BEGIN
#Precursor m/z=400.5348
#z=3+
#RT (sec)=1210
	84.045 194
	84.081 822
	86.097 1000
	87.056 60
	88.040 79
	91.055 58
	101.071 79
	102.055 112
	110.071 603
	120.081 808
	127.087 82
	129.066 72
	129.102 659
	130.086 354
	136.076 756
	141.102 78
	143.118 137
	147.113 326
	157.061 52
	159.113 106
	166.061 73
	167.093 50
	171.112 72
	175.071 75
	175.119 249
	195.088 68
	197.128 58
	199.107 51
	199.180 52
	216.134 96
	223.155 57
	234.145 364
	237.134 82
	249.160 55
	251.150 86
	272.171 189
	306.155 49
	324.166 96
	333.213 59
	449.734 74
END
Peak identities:
147.113,y1 +K
234.145,y2 +S
333.213,y3 +V
449.734,y8^2+
129.102,y1-18
130.086,y1-17
216.134,y2-18
88.040,a1
175.071,a2
306.155,int. SVH-18
324.166,int. SVH
84.045,immonium E-18
84.081,immonium K-17
86.097,immonium L/I
102.055,immonium E
110.071,immonium H
Best match: N(+0.98)SVHLEDAVSK (prob. 0.65)
Neutral mass: 1198.583 Da

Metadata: Digestion of the proteins employed trypsin. Fragmentation: HCD.